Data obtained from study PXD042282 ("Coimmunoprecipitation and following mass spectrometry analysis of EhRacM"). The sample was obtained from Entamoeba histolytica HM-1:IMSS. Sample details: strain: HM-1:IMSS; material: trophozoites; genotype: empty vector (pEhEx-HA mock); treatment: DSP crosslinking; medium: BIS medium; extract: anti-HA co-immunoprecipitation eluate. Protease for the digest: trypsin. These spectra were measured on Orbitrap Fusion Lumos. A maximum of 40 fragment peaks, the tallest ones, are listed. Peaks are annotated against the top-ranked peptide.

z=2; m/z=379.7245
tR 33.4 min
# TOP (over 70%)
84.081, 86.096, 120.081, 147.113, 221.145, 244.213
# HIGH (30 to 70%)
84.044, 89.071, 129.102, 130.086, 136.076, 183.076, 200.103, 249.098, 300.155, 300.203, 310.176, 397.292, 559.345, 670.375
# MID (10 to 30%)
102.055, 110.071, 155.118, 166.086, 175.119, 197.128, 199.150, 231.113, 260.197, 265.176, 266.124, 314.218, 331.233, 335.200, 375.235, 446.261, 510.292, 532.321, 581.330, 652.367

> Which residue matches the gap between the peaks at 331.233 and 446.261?
The residue mass of aspartate (D) is 115.027, which matches the gap of 115.028.

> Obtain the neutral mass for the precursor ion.
The value is 757.434 Da, the product of (m/z − 1.00728) and 2.

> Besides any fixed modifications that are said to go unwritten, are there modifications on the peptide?
No modification to report.

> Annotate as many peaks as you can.
y1 (147.113) | y2 (260.197) | y3 (331.233) | y4 (446.261) | y5 (559.345) | b2 (200.103) | y1-H2O (129.102) | y1-NH3 (130.086) | y6-NH3 (670.375) | y6-H2O²⁺ (335.200) | b2-NH3 (183.076) | int. LDA (300.155) | Imm-Q-NH3 (84.044) | Imm-K-NH3 (84.081) | Imm-L/I (86.096)

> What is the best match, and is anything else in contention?
#1 AQLDAIK [0.99]

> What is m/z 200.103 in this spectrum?
For m/z 200.103, the assignment is b2: the first 2 residues (AQ), charge 1+.

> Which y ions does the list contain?
y1, y2, y3, y4 and y5.

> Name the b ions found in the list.
b2.